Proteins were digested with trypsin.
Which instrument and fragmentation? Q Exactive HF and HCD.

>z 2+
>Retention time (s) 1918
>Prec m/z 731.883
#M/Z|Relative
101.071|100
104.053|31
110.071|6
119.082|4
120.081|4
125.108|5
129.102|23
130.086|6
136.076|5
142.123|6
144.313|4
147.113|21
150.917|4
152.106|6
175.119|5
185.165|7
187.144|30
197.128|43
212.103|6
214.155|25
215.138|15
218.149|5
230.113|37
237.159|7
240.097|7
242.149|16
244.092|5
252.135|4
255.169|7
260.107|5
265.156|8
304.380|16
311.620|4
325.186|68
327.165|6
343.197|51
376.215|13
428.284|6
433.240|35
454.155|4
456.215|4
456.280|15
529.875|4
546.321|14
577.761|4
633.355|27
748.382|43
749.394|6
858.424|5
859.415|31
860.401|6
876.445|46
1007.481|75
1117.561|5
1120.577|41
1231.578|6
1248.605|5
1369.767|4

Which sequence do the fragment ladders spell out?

Neutral mass 1461.751 Da (precursor m/z 731.883, 2+).

From the C-terminus, the y series, with water plus one proton (19.018) as its origin:
y1 147.113: +128.095 = K
y2 218.149: +71.036 = A
y4 376.215: +158.066 = a gap that fits A + S, or G + T (order open)
y5 433.240: +57.025 = G
y6 546.321: +113.081 = L/I
y7 633.355: +87.034 = S
y8 748.382: +115.027 = D
y9 876.445: +128.063 = Q
y10 1007.481: +131.036 = M
y11 1120.577: +113.096 = L/I
Mass difference, last y ion to MH+: 342.18 = a gap that fits R + W (order open)

Beginning at a proton (1.007), read the b ions from the N-terminus:
b2 215.138: +214.131 = a gap that fits L/I + T (order open)
b3 343.197: +128.059 = Q
b4 456.280: +113.083 = L/I

Combined: [214.131]QLMQDSLG[158.066]AK. These steps give only the mass of each gap. L stands for leucine or isoleucine, which have the same mass.

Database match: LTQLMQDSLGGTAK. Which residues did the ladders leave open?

The gap of 214.131 is LT, calculated 214.132.
The gap of 158.066 is GT, calculated 158.069.
Calculated mass 1461.750 Da; observed 1461.751 Da.

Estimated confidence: 0.99
Ion assignments: 101.07 -> Q immonium; 104.05 -> M immonium; 129.10 -> y1-H2O; 130.09 -> y1-NH3; 147.11 -> y1; 187.14 -> a2; 197.13 -> b2-H2O; 212.10 -> int. TQ-H2O; 214.16 -> int. QL-CO; 215.14 -> b2; 218.15 -> y2; 230.11 -> int. TQ; 242.15 -> int. QL; 244.09 -> int. QD; 260.11 -> int. MQ; 325.19 -> b3-H2O; 343.20 -> b3; 376.22 -> y4; 428.28 -> a4; 433.24 -> y5; 456.28 -> b4; 546.32 -> y6; 633.36 -> y7; 748.38 -> y8; 858.42 -> y9-H2O; 859.42 -> y9-NH3; 876.45 -> y9; 1007.48 -> y10; 1120.58 -> y11